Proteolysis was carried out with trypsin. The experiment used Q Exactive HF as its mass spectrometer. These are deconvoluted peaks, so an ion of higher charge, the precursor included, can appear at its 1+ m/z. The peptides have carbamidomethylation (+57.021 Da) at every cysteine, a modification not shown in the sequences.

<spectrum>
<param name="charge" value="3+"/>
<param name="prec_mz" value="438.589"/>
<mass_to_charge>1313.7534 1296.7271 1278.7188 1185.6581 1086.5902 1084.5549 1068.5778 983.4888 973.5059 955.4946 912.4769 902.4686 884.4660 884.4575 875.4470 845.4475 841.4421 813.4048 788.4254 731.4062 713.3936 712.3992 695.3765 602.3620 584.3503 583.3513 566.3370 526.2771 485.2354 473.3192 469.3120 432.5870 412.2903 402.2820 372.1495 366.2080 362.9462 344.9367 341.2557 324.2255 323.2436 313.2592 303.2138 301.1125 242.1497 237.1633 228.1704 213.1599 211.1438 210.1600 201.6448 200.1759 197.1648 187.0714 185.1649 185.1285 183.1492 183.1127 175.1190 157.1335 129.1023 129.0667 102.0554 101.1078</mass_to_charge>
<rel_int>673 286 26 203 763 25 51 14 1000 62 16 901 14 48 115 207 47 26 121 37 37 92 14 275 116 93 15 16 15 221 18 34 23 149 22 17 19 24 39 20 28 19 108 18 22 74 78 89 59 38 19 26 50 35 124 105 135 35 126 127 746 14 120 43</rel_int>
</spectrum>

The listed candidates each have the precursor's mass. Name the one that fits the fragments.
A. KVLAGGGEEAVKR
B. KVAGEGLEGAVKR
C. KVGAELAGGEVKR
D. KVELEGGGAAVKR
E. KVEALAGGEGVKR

Chosen: A (KVLAGGGEEAVKR). Matched b and y ions: 23 for A, 11 for B, 8 for C, 12 for D and 8 for E.

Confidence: 0.99
Matched peaks: a(1) at 101.11, imm(E) at 102.06, AG internal at 129.07, LA-CO internal at 157.13, y(1) at 175.12, LA internal at 185.13, VL-CO internal at 185.16, GE internal at 187.07, a(2) at 200.18, y(3)++ at 201.64, b(2)-H2O at 210.16, b(2)-NH3 at 211.14, VL internal at 213.16, b(2) at 228.17, y(4)++ at 237.16, LAG internal at 242.15, GGGE internal at 301.11, y(2) at 303.21, a(3) at 313.26, b(3)-H2O at 323.24, b(3)-NH3 at 324.23, b(3) at 341.26, y(6)++ at 366.21, y(3) at 402.28, b(4) at 412.29, p-H2O+++ at 432.59, b(5) at 469.31, y(4) at 473.32, b(7) at 583.35, y(5)-H2O at 584.35, y(5) at 602.36, b(8)-NH3 at 695.38, b(8) at 712.40, y(6)-H2O at 713.39, y(6) at 731.41, y(7) at 788.43, b(9) at 841.44, y(8) at 845.45, y(9)-H2O at 884.46, y(9) at 902.47, b(10) at 912.48, y(10)-H2O at 955.49, y(10) at 973.51, y(11)-H2O at 1068.58, y(11) at 1086.59, y(12) at 1185.66, p at 1313.75